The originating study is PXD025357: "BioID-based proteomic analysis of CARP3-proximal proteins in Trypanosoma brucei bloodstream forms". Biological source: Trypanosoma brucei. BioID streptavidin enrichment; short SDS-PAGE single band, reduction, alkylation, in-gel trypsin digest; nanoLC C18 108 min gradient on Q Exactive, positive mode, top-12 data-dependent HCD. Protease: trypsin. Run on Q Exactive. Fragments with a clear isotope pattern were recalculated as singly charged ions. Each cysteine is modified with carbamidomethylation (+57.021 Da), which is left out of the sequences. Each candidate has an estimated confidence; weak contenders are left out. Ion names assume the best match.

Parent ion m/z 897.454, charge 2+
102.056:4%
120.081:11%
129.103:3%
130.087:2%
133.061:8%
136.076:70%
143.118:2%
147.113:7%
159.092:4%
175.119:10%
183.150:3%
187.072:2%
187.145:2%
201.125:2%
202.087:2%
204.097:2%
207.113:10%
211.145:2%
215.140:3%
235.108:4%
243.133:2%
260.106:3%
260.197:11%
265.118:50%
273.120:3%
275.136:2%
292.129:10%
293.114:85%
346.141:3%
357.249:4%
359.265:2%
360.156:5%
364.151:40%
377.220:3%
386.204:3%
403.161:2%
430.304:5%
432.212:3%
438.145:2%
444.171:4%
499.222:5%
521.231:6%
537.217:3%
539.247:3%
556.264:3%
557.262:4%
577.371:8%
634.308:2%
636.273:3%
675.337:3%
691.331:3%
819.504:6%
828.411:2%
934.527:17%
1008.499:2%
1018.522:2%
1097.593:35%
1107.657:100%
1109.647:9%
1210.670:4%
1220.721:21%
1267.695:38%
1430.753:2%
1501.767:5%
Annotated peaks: 102.056 -> Imm-E; 120.081 -> Imm-F; 129.103 -> y1-H2O; 130.087 -> y1-NH3; 136.076 -> Imm-Y; 147.113 -> y1; 207.113 -> internal AY-CO; 215.140 -> internal EL-CO; 235.108 -> internal AY; 243.133 -> internal EL; 260.197 -> y2; 265.118 -> a2; 292.129 -> internal AYG; 293.114 -> b2; 346.141 -> b3-H2O; 359.265 -> y3; 364.151 -> b3; 430.304 -> y4; 577.371 -> y5; 819.504 -> y7; 934.527 -> y8; 1097.593 -> y9; 1210.670 -> y10; 1267.695 -> y11; 1430.753 -> y12
Match: YEAYGLYDELFAVLK (confidence 0.99)
Modified residues: none | Formula: C87H124N16O25 | Bond coverage: 12 of 14 | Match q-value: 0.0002 | Source protein: Clathrin heavy chain (Tb10.70.0830, Q38B01) | Measured neutral mass: 1792.893 Da | Order taken from the database: Y1-E2, E9-L10